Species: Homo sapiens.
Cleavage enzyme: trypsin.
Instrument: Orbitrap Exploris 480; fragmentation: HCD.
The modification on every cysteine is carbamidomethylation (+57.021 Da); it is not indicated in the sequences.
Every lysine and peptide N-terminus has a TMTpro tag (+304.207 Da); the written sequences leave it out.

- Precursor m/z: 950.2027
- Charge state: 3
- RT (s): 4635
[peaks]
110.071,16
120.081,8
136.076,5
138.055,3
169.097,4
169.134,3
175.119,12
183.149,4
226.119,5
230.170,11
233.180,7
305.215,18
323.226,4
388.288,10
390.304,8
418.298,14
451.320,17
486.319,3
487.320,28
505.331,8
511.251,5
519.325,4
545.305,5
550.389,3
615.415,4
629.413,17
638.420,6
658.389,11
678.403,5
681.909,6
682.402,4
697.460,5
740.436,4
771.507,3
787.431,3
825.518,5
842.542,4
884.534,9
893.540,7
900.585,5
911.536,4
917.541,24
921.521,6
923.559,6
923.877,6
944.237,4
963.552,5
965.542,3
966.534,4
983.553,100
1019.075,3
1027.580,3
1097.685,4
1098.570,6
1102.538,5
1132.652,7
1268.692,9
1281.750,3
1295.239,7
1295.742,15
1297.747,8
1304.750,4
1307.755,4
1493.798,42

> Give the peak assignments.
y8 (983.553), y13 (1493.798), b2-H3PO4 (487.320), parent-H3PO4+++ (917.541), intact tag (305.215), b6-H3PO4++ (629.413), b1 (418.298), y1 (175.119), y5 (658.389), b11-H3PO4++ (884.534), y11 (1268.692), a1 (390.304), y17++ (1132.652), y9 (1098.570), b6++ (678.403), y4 (545.305), b4-H3PO4 (697.460), PQGLD internal (511.251), PQ internal (226.119), b5-H3PO4 (825.518), y14++ (963.552), y8-NH3 (966.534), y6 (787.431), PIQK internal (771.507), y8-H2O (965.542), y15-NH3++ (1019.075), y15++ (1027.580)

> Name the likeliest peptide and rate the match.
IS(ph)PIQKPQGLDPVEILQER, 99%

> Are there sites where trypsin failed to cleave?
No missed cleavages.

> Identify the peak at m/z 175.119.
You are looking at y1 at m/z 175.119, which corresponds to the last residue (R), charge 1+.